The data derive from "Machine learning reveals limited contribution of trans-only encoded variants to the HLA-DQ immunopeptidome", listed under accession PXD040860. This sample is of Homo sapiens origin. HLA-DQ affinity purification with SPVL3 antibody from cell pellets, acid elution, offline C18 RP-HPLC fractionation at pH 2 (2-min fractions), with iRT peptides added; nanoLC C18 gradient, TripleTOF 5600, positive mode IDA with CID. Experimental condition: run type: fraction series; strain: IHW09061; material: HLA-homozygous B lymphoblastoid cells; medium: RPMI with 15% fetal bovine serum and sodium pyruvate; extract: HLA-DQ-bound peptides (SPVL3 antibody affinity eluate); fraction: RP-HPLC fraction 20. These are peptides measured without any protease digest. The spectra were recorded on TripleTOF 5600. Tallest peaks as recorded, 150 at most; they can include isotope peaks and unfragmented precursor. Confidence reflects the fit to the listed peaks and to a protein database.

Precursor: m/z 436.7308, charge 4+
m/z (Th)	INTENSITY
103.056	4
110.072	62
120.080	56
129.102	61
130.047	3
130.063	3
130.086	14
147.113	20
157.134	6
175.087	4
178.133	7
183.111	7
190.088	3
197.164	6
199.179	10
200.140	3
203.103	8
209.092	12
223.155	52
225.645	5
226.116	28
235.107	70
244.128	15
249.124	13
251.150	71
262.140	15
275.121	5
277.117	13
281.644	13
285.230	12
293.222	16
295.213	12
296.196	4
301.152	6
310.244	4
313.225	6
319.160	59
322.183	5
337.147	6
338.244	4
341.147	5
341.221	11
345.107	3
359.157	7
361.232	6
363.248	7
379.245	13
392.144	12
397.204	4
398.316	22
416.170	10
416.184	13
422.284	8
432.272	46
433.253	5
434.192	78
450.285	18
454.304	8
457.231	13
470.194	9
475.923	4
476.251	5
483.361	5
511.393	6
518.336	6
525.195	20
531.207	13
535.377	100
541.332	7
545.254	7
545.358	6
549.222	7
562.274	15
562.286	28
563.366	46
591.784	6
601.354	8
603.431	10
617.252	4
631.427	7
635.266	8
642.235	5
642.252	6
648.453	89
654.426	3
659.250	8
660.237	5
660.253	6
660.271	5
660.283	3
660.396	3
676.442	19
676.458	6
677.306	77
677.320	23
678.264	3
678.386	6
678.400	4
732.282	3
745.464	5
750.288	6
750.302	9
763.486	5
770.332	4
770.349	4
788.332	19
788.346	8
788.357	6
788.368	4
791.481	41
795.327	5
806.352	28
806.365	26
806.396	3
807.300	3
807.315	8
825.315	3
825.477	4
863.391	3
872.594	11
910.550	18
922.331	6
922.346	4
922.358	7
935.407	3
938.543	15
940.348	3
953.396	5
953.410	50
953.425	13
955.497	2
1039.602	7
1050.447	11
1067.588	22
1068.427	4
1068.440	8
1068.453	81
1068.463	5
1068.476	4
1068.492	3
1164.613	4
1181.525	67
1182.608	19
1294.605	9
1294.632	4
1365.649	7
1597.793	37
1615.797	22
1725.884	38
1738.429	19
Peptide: HLKALLDFEDKDGDK 99%
PTMs: none | Monoisotopic mass: 1742.8839 Da | Matched intensity: 63% | Protein: Major vault protein (MVP, Q14764) | Location: 122-136 | Taxon: Homo sapiens | Neutral mass: 1742.894 Da
Assignments: 110.072 H immonium; 120.080 F immonium; 129.102 y_1-H2O; 130.086 y_1-NH3; 147.113 y_1; 200.140 KA internal; 223.155 a_2; 225.645 b_4^2+; 244.128 y_2-H2O; 249.124 FE-CO internal; 251.150 b_2; 262.140 y_2; 277.117 FE internal; 281.644 y_5^2+; 301.152 y_3-H2O; 313.225 LKA internal; 319.160 y_3; 359.157 DKD internal; 361.232 b_3-H2O; 379.245 b_3; 392.144 DFE internal; 416.184 y_4-H2O; 422.284 a_4; 432.272 b_4-H2O; 433.253 b_4-NH3; 434.192 y_4; 450.285 b_4; 475.923 b_12^3+; 476.251 b_12^3+ isotope; 535.377 a_5; 545.254 y_5-NH3; 545.358 b_5-H2O; 562.286 y_5; 563.366 b_5; 648.453 a_6; 660.283 y_6-NH3; 676.458 b_6; 677.306 y_6; 763.486 a_7; 788.346 y_7-H2O; 791.481 b_7; 806.352 y_7; 910.550 a_8; 935.407 y_8-H2O; 938.543 b_8; 953.425 y_8; 1039.602 a_9; 1050.447 y_9-H2O; 1067.588 b_9; 1068.453 y_9; 1164.613 b_10-H2O; 1181.525 y_10; 1182.608 b_10; 1294.605 y_11; 1365.649 y_12; 1597.793 b_14